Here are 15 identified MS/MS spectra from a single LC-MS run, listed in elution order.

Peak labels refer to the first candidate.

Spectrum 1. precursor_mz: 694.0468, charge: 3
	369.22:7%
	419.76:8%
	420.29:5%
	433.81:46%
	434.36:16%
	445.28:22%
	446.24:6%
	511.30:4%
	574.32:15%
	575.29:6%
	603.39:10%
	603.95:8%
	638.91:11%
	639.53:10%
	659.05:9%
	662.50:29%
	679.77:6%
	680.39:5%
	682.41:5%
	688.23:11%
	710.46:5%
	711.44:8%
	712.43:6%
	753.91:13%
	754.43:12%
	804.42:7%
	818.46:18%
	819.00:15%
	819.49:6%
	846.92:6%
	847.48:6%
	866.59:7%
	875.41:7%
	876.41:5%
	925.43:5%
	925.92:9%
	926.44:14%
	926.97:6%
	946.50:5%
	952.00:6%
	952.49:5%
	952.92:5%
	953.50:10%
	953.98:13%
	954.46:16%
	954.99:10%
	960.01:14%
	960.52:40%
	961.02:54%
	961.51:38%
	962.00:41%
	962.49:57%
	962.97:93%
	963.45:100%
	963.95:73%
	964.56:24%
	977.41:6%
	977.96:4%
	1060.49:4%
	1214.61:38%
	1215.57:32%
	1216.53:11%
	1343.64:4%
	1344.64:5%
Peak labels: 445.28 -> y(4), 574.32 -> y(5) +E, 804.42 -> y(7) +TE, 875.41 -> y(8) +A, 946.50 -> y(9) +A, 1060.49 -> y(11) +GG, 1214.61 -> y(13) +PG, 1343.64 -> y(14) +E, 369.22 -> b(1)^2 +[TMTpro]-K[TMTpro], 866.59 -> b(2) +E, 433.81 -> b(2)^2, 603.39 -> b(7)^2, 638.91 -> b(8)^2 +A, 753.91 -> b(10)^2 +TE, 818.46 -> b(11)^2 +E, 846.92 -> b(12)^2 +G, 953.98 -> b(14)^2 +VN, 680.39 -> b(9)-18^2, 688.23 -> precursor-18^3, 446.24 -> y(4) 13C, 575.29 -> y(5) 13C, 1215.57 -> y(13) 13C
Match: [TMTpro]-K[TMTpro]EPGGGAATEEGVNR
Certainty: very strong

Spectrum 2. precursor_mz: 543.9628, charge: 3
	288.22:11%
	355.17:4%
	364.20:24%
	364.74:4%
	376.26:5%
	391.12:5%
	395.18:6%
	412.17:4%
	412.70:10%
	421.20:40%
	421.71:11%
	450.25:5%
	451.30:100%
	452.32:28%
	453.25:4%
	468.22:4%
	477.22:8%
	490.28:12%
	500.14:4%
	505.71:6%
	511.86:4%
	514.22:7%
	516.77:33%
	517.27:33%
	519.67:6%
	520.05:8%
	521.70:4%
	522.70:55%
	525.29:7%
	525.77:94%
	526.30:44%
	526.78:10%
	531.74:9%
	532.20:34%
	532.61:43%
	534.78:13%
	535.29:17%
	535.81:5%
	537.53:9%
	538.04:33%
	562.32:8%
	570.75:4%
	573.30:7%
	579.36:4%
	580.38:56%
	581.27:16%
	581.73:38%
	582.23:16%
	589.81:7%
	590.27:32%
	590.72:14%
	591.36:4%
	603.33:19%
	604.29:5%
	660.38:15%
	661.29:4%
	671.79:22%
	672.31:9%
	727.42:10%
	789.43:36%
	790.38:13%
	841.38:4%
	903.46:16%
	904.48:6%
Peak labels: 451.30 -> y(1) +K[TMTpro], 580.38 -> y(2) +E, 727.42 -> y(3) +M[Oxidation], 364.20 -> y(3)^2, 841.38 -> y(4) +N, 421.20 -> y(4)^2, 514.22 -> y(6)^2 +GE, 570.75 -> y(7)^2 +L, 376.26 -> b(1) +[TMTpro]-A, 490.28 -> b(2) +N, 603.33 -> b(3) +L, 660.38 -> b(4) +G, 789.43 -> b(5) +E, 395.18 -> b(5)^2, 903.46 -> b(6) +N, 525.77 -> b(7)^2 +M[Oxidation], 590.27 -> b(8)^2 +E, 516.77 -> b(7)-18^2, 538.04 -> precursor-18^3, 581.27 -> y(2) 13C, 604.29 -> b(3) 13C, 661.29 -> b(4) 13C, 790.38 -> b(5) 13C, 904.48 -> b(6) 13C
Match: [TMTpro]-ANLGENM[Oxidation]EK[TMTpro]
Certainty: very strong

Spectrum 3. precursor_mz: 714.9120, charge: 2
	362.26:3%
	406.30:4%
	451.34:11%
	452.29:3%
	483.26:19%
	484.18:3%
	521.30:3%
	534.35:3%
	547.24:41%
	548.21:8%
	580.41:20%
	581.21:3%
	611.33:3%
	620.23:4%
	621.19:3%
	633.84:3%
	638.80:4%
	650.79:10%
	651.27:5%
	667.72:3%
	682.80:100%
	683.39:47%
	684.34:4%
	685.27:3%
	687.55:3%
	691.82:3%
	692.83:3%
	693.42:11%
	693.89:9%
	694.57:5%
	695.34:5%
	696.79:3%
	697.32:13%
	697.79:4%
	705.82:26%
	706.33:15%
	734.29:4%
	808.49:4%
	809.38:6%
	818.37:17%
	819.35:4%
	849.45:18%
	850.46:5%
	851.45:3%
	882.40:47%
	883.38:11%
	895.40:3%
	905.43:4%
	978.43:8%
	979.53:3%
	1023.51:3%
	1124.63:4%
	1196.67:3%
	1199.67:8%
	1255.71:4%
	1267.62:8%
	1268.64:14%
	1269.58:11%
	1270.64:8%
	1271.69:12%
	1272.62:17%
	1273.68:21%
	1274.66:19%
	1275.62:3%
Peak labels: 451.34 -> y(1) +K[TMTpro], 580.41 -> y(2) +E, 695.34 -> y(3) +D, 808.49 -> y(4) +L, 895.40 -> y(5) +S, 1023.51 -> y(6) +Q, 406.30 -> b(1) +[TMTpro]-T, 534.35 -> b(2) +Q, 734.29 -> b(4) +SL, 849.45 -> b(5) +D, 978.43 -> b(6) +E, 705.82 -> precursor-18^2, 452.29 -> y(1) 13C, 850.46 -> b(5) 13C, 979.53 -> b(6) 13C
Match: [TMTpro]-TQSLDEK[TMTpro]
Certainty: strong

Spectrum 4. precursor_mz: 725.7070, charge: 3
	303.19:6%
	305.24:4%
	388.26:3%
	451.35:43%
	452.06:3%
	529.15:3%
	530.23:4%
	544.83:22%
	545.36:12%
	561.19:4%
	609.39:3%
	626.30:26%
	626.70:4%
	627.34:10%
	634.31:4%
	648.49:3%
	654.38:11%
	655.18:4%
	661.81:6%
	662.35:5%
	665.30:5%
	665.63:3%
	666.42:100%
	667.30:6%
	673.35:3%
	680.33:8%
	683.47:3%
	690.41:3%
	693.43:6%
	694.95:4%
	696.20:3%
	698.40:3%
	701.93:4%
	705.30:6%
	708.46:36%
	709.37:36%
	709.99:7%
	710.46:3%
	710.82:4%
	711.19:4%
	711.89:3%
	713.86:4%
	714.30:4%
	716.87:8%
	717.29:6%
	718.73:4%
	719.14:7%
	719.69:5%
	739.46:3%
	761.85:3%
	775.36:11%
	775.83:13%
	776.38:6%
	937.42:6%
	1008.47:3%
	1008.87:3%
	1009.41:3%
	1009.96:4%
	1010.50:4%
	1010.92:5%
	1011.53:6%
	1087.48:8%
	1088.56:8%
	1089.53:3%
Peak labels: 303.19 -> y(2) +QR, 529.15 -> y(4) +PE, 626.30 -> y(5) +P, 739.46 -> y(6) +L, 1087.48 -> y(9) +FSN, 666.42 -> y(11)^2 +ED, 775.83 -> b(12)^2
Match: [TMTpro]-RGGATPEDFSNLPPEQR
Certainty: strong

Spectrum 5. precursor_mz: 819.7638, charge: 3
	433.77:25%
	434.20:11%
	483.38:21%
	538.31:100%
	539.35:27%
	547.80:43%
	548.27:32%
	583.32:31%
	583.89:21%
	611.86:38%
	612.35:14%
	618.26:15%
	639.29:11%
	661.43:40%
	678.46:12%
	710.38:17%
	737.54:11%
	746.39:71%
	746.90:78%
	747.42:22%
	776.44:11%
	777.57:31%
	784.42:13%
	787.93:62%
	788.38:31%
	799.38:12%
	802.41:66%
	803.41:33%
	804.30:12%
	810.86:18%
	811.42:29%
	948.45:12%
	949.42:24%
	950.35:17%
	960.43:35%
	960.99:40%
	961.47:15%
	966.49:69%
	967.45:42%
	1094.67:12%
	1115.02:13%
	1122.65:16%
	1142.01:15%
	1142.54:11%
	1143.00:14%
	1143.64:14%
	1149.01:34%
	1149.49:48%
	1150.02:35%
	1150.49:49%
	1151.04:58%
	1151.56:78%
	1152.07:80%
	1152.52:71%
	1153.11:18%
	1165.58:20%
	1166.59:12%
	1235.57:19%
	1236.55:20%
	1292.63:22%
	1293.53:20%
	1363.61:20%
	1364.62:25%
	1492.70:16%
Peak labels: 538.31 -> y(4), 710.38 -> y(6) +GD, 966.49 -> y(8) +QQ, 1235.57 -> y(11) +PGD, 618.26 -> y(11)^2, 1292.63 -> y(12) +G, 1363.61 -> y(13) +A, 1492.70 -> y(14) +E, 737.54 -> b(1) +[TMTpro]-K[TMTpro], 433.77 -> b(2)^2 +E, 483.38 -> b(3)^2 +V, 1094.67 -> b(4) +E, 547.80 -> b(4)^2, 1165.58 -> b(5) +A, 583.32 -> b(5)^2, 611.86 -> b(6)^2 +G, 746.39 -> b(9)^2 +PGD, 810.86 -> b(10)^2 +Q, 960.99 -> b(13)^2 +QGD, 1142.01 -> b(16)^2 +SYL, 949.42 -> y(8)-17, 948.45 -> y(8)-18 or b(3)-17, 539.35 -> y(4) 13C, 950.35 -> y(8)-17 13C, 967.45 -> y(8) 13C, 1166.59 -> b(5) 13C, 1293.53 -> y(12) 13C
Match: [TMTpro]-K[TMTpro]EVEAGPGDQQGDSYLR
Certainty: very strong

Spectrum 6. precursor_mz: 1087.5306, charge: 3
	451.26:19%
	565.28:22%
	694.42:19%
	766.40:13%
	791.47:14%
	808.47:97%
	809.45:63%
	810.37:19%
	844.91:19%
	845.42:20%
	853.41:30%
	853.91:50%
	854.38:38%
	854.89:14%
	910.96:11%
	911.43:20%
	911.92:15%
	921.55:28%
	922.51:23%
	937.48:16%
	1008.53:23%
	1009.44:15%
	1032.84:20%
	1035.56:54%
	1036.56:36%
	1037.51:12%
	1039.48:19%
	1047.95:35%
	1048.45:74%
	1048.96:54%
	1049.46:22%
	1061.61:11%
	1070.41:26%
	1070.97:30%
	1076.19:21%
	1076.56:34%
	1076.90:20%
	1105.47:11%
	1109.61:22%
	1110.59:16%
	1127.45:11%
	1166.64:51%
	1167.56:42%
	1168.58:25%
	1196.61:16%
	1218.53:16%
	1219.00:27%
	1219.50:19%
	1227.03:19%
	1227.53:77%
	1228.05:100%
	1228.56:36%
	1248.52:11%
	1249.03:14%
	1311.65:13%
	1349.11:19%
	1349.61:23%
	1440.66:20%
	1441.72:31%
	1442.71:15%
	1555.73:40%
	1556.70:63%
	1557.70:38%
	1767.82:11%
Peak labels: 565.28 -> y(2) +NK[TMTpro], 694.42 -> y(3) +E, 808.47 -> y(4) +N, 921.55 -> y(5) +I, 1035.56 -> y(6) +N, 1166.64 -> y(7) +M, 853.91 -> y(12)^2, 911.43 -> y(13)^2 +D, 1032.84 -> y(15)^2 +DE, 1076.56 -> y(16)^2 +S, 1127.45 -> y(17)^2 +T, 1219.50 -> y(19)^2 +NA, 1248.52 -> y(20)^2 +G, 766.40 -> b(5), 937.48 -> b(7) +GN, 1008.53 -> b(8) +A, 1109.61 -> b(9) +T, 1196.61 -> b(10) +S, 1311.65 -> b(11) +D, 1440.66 -> b(12) +E, 1555.73 -> b(13) +D, 1048.45 -> b(18)^2, 1227.53 -> b(21)^2 +MNI, 1349.11 -> b(23)^2 +NE, 791.47 -> y(4)-17, 451.26 -> y(1) or a(2), 809.45 -> y(4) 13C, 1009.44 -> b(8) 13C, 1036.56 -> y(6) 13C, 1110.59 -> b(9) 13C, 1167.56 -> y(7) 13C
Match: [TMTpro]-SSSSLGNATSDEDPNTNIMNINENK[TMTpro]
Certainty: very strong

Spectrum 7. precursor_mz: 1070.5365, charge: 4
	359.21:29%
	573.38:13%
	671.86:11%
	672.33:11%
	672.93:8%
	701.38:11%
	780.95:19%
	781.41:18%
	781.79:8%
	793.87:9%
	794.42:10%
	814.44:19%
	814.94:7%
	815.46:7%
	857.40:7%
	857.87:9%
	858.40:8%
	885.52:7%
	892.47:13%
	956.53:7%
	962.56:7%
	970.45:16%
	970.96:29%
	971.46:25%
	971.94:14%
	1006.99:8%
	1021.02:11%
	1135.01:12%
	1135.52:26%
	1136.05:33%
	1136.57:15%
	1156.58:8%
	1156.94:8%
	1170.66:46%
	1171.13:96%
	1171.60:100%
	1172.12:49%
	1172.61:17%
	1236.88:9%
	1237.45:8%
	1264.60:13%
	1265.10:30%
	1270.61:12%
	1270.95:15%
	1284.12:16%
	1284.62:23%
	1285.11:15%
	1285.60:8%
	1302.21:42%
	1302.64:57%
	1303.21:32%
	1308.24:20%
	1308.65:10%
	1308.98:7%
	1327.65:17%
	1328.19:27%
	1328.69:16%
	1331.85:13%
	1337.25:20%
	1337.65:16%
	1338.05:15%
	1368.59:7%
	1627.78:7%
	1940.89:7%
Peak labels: 359.21 -> y(3) +SPR, 573.38 -> y(5) +TL, 701.38 -> y(6) +Q, 814.44 -> y(7) +L, 885.52 -> y(8) +A, 857.87 -> y(16)^2, 970.96 -> y(18)^2 +PE, 671.86 -> b(6)^2, 794.42 -> b(8)^2 +PM[Oxidation], 892.47 -> b(10)^2 +PV, 1021.02 -> b(12)^2 +QE, 1135.52 -> b(14)^2 +TQ, 1170.66 -> b(15)^2 +A, 1284.12 -> b(17)^2 +PE, 1327.65 -> b(18)^2 +S
Match: [TMTpro]-EK[TMTpro]EPSYPM[Oxidation]PVQETQAPESPGENSEQALQTLSPR
Certainty: strong

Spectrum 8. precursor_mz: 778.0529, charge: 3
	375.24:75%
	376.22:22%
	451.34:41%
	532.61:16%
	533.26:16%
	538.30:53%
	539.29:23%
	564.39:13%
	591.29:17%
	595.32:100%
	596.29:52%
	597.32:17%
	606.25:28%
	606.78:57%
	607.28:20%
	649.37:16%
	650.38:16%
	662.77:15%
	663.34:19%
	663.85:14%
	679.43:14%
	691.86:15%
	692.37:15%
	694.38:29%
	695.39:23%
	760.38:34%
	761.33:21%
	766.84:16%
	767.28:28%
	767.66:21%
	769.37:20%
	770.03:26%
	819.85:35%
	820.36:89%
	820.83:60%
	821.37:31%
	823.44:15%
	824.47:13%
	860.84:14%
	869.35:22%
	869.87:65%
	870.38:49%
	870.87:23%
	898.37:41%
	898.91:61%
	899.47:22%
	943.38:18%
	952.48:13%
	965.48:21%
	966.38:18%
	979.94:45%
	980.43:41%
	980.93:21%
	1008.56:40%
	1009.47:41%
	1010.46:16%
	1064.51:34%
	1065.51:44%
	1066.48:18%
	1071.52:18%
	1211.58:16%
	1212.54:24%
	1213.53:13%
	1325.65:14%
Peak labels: 375.24 -> y(3) +SIR, 538.30 -> y(4) +Y, 595.32 -> y(5) +G, 694.38 -> y(6) +V, 823.44 -> y(7) +E, 1008.56 -> y(9) +GQ, 965.48 -> b(6), 1064.51 -> b(7) +V, 1211.58 -> b(8) +M[Oxidation], 662.77 -> b(9)^2 +L, 820.36 -> b(12)^2 +GQE, 869.87 -> b(13)^2 +V, 898.37 -> b(14)^2 +G, 979.94 -> b(15)^2 +Y, 376.22 -> y(3) 13C, 539.29 -> y(4) 13C, 596.29 -> y(5) 13C
Match: [TMTpro]-VADEMDVM[Oxidation]LGQEVGYSIR
Certainty: very strong

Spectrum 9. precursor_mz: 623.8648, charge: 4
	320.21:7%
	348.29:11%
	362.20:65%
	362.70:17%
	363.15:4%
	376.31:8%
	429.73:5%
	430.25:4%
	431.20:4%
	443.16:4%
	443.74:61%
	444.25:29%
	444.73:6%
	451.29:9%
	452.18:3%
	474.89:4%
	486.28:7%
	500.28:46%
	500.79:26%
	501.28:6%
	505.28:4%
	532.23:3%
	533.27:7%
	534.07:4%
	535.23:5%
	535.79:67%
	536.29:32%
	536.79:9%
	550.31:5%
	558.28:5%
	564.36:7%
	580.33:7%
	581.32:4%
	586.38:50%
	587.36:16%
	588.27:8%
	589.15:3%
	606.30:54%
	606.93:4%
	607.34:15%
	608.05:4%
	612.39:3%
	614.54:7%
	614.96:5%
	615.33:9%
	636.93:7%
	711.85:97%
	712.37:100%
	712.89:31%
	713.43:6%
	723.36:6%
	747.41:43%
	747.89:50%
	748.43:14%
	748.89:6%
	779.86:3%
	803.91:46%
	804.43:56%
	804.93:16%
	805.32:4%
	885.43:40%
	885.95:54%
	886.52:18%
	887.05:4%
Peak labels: 550.31 -> y(10)^2, 606.93 -> y(11)^2 +L, 712.37 -> y(13)^2 +PL, 747.89 -> y(14)^2 +A, 804.43 -> y(15)^2 +L, 885.95 -> y(16)^2 +Y, 376.31 -> b(1) +[TMTpro]-A, 586.38 -> b(3) +PL, 723.36 -> b(4) +H, 362.20 -> b(4)^2, 443.74 -> b(5)^2 +Y, 500.28 -> b(6)^2 +L, 535.79 -> b(7)^2 +A, 348.29 -> a(1), 587.36 -> b(3) 13C
Match: [TMTpro]-APLHYLAPLLSNLSQRPAAR
Certainty: strong

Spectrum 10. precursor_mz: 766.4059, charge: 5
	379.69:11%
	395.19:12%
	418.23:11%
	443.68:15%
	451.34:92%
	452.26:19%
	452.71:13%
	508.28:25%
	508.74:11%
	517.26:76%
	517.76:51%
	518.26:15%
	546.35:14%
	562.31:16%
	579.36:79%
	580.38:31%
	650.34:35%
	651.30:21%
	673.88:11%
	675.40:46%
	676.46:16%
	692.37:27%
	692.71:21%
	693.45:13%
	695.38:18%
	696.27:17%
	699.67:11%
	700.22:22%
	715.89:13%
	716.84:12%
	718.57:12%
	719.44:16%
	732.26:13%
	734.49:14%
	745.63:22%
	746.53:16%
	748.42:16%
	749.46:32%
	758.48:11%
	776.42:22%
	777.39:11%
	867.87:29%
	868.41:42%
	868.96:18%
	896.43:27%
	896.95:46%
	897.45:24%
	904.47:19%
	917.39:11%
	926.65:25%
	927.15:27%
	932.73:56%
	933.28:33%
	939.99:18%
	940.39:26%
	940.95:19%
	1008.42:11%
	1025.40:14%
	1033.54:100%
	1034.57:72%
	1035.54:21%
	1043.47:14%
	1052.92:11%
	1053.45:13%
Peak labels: 451.34 -> y(1) +K[TMTpro], 579.36 -> y(2) +Q, 692.37 -> y(3) +L, 418.23 -> b(1) +[TMTpro]-I, 546.35 -> b(3) +GA, 675.40 -> b(4) +E, 776.42 -> b(5) +T, 904.47 -> b(6) +Q, 1033.54 -> b(7) +E, 562.31 -> y(2)-17, 748.42 -> a(5), 452.26 -> y(1) 13C, 580.38 -> y(2) 13C, 676.46 -> b(4) 13C, 777.39 -> b(5) 13C, 1034.57 -> b(7) 13C
Match: [TMTpro]-IGAETQEPEPAPGTPGLSGPTDETLDSIALQK[TMTpro]
Certainty: strong

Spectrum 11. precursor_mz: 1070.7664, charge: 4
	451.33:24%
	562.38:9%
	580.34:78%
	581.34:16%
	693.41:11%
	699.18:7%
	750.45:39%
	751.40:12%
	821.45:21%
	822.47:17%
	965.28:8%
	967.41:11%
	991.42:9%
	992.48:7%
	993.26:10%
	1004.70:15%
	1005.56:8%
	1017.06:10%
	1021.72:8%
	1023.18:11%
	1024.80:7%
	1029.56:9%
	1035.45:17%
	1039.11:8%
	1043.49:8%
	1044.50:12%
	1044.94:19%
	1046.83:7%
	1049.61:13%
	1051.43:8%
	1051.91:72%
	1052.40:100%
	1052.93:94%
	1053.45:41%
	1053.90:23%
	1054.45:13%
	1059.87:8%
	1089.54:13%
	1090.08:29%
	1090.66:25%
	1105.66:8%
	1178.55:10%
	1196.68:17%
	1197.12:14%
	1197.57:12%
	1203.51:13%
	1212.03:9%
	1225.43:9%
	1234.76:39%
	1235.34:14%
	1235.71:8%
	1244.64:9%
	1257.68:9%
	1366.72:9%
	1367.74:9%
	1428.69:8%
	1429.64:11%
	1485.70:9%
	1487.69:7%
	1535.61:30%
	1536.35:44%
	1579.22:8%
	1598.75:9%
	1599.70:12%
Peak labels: 451.33 -> y(1) +K[TMTpro], 580.34 -> y(2) +E, 693.41 -> y(3) +I, 750.45 -> y(4) +G, 821.45 -> y(5) +A, 1429.64 -> y(11), 991.42 -> y(16)^2, 1089.54 -> y(18)^2 +PV, 1203.51 -> b(8), 1366.72 -> b(9) +Y, 1051.91 -> b(15)^2, 1535.61 -> b(24)^2, 1579.22 -> b(25)^2 +S, 562.38 -> y(2)-18, 699.18 -> b(4)-18, 1235.34 -> b(19)-18^2, 1485.70 -> a(10), 581.34 -> y(2) 13C, 751.40 -> y(4) 13C, 1367.74 -> b(9) 13C
Match: [TMTpro]-GEPEEDLEYFEC[Carbamidomethyl]SNVPVSTINHAFSSSEAGIEK[TMTpro]
Certainty: strong

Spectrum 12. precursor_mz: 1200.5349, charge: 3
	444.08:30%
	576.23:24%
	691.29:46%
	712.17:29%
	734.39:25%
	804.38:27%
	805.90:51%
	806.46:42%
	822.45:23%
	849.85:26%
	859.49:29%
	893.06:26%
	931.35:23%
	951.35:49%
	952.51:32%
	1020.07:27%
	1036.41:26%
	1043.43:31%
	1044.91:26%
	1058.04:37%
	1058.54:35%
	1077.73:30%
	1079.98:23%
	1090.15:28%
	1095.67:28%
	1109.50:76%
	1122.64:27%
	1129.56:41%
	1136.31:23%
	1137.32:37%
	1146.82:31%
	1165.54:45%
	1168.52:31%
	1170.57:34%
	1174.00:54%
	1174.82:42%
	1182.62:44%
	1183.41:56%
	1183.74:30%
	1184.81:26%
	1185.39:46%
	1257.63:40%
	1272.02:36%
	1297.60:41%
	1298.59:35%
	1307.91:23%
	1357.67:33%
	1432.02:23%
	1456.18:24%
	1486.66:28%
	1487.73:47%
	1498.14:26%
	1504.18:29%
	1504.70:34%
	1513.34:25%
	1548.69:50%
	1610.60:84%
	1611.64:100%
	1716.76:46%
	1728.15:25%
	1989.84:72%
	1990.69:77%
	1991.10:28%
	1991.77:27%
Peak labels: 576.23 -> y(4), 691.29 -> y(5) +D, 804.38 -> y(6) +L, 951.35 -> y(7) +F, 1610.60 -> y(13), 805.90 -> y(13)^2, 1109.50 -> b(7), 1357.67 -> b(9) +FT, 1486.66 -> b(10) +E, 1716.76 -> b(12) +TE, 1989.84 -> b(14) +C[Carbamidomethyl]L, 1432.02 -> y(23)-18^2, 952.51 -> y(7) 13C, 1611.64 -> y(13) 13C, 1990.69 -> b(14) 13C
Match: [TMTpro]-LVSDC[Carbamidomethyl]TEFTETEC[Carbamidomethyl]LPC[Carbamidomethyl]GESEFLDTWNR
Certainty: strong

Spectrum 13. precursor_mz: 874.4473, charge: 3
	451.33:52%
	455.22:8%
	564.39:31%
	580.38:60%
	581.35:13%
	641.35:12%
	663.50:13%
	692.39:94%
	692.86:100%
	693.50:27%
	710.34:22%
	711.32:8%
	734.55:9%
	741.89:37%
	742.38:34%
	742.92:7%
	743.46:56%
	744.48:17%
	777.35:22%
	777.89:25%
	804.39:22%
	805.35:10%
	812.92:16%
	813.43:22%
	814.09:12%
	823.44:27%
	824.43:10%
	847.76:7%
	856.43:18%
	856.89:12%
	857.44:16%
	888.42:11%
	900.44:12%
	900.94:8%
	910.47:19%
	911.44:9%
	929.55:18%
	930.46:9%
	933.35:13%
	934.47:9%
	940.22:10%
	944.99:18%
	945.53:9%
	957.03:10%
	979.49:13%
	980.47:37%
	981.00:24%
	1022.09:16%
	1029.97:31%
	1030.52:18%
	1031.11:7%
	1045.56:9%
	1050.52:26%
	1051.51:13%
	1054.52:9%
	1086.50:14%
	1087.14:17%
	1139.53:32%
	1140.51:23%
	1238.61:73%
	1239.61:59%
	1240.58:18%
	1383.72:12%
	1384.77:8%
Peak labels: 451.33 -> y(1) +K[TMTpro], 580.38 -> y(2) +E, 743.46 -> y(3) +Y, 929.55 -> y(4) +W, 1383.72 -> y(8), 741.89 -> y(9)^2 +V, 777.89 -> y(10)^2 +A, 813.43 -> y(11)^2 +A, 856.43 -> y(12)^2 +S, 900.44 -> y(13)^2 +S, 710.34 -> b(7), 823.44 -> b(8) +L, 910.47 -> b(9) +S, 1139.53 -> b(12) +SAA, 1238.61 -> b(13) +V, 940.22 -> b(18)^2, 1086.50 -> b(20)^2 +YE, 979.49 -> b(10)-18, 1050.52 -> b(11)-18, 692.39 -> y(8)^2 or b(7)-18, 581.35 -> y(2) 13C, 711.32 -> b(7) 13C, 744.48 -> y(3) 13C, 824.43 -> b(8) 13C, 911.44 -> b(9) 13C, 930.46 -> y(4) 13C, 1051.51 -> b(11)-18 13C, 1140.51 -> b(12) 13C, 1239.61 -> b(13) 13C, 1384.77 -> y(8) 13C
Match: [Acetyl]-AAPEAEVLSSAAVPDLEWYEK[TMTpro]
Certainty: very strong

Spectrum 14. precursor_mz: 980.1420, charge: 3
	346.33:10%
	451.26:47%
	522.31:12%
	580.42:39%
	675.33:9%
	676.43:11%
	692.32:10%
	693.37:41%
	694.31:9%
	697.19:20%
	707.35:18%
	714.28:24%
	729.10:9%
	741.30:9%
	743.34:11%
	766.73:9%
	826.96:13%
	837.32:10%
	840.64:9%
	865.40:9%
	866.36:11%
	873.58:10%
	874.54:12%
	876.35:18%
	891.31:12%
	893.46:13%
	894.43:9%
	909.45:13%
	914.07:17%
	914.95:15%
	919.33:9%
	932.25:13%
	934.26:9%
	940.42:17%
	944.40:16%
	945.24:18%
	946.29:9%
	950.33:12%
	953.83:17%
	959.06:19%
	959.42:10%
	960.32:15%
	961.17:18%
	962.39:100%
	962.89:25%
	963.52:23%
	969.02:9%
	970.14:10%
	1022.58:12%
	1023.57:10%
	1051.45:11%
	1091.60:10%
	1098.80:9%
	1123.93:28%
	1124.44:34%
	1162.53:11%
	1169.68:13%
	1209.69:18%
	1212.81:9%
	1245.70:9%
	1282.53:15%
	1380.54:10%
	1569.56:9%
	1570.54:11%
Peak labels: 451.26 -> y(1) +K[TMTpro], 580.42 -> y(2) +E, 693.37 -> y(3) +L, 893.46 -> y(5) +EA, 1022.58 -> y(6) +E, 1169.68 -> y(7) +F, 1124.44 -> b(6), 1282.53 -> b(8) +SA, 1569.56 -> b(11) +SEA, 959.06 -> b(14)^2 +SLF, 1123.93 -> b(17)^2 +EEA, 694.31 -> y(3) 13C, 894.43 -> y(5) 13C, 1570.54 -> b(11) 13C
Match: [TMTpro]-DEMEEWSASEASLFEEALEK[TMTpro]
Certainty: strong

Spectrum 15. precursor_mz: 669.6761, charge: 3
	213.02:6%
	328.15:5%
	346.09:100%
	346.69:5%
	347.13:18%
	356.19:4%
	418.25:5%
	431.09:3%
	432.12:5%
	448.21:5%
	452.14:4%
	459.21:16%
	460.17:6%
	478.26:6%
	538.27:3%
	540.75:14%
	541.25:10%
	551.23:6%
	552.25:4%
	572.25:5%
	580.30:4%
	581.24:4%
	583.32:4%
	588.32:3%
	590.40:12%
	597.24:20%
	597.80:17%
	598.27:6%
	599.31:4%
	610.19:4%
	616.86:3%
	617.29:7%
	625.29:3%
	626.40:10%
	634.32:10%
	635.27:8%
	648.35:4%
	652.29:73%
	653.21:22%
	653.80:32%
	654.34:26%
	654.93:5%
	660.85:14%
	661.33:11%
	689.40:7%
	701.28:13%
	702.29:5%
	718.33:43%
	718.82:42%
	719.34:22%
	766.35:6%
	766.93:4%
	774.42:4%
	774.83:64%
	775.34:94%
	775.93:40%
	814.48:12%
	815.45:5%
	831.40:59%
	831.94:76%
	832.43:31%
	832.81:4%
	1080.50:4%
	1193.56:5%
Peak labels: 346.09 -> y(3) +PDD, 459.21 -> y(4) +L, 701.28 -> y(6) +EL, 814.48 -> y(7) +L, 418.25 -> b(1) +[TMTpro]-I, 590.40 -> b(3) +DG, 689.40 -> b(4) +V, 1080.50 -> b(7) +EDM[Oxidation], 540.75 -> b(7)^2, 1193.56 -> b(8) +L, 597.24 -> b(8)^2, 653.80 -> b(9)^2 +L, 718.33 -> b(10)^2 +E, 775.34 -> b(11)^2 +L, 831.94 -> b(12)^2 +L, 328.15 -> y(3)-18, 588.32 -> b(8)-18^2, 661.33 -> a(4), 460.17 -> y(4) 13C, 702.29 -> y(6) 13C, 815.45 -> y(7) 13C
Match: [TMTpro]-IDGVEDM[Oxidation]LLELLPDD
Certainty: strong

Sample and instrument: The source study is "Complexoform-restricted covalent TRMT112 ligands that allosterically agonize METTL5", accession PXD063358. The analysed material came from Homo sapiens. Proteolysis: trypsin. The fragmentation method was CID. MS2 resolution: low (0.5 m/z tolerance).